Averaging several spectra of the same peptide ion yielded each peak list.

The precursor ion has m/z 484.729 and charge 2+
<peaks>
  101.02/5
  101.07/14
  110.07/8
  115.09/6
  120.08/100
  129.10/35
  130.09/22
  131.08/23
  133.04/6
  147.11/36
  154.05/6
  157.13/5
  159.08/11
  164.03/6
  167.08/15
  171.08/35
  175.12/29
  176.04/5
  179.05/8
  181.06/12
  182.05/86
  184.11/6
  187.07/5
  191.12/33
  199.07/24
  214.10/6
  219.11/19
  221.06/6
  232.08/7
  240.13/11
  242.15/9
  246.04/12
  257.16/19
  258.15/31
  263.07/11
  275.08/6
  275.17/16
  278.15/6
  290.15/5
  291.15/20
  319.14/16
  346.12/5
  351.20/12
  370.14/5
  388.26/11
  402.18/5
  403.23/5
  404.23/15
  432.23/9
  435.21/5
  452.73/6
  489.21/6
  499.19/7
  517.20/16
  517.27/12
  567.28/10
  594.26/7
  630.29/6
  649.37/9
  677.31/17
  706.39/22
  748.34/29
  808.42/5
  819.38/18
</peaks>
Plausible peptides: {"DM[+15.9949]GGGFLQK": "almost certain"}
Elemental formula: C41H65N11O14S; Calculated mass: 967.4433 Da; Intensity explained: 40%; Bond coverage: 5 of 8; Protein's organism: Escherichia coli; Order not shown by the fragments: D1-M2, G4-F6
Peak annotations: imm Q (101.07) | imm F (120.08) | y_1-H2O (129.10) | y_1-NH3 (130.09) | y_1 (147.11) | b_2-CH4SO (199.07) | y_2-H2O (257.16) | y_2-NH3 (258.15) | b_2 (263.07) | y_2 (275.17) | internal GGGF (319.14) | b_5-CH4SO (370.14) | y_3 (388.26) | precursor-CH4SO 2+ (452.73) | b_6-CH4SO (517.20) | b_7-CH4SO (630.29) | y_6 (649.37) | y_7 (706.39)

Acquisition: The material is from Escherichia coli. Acquired with HCD fragmentation.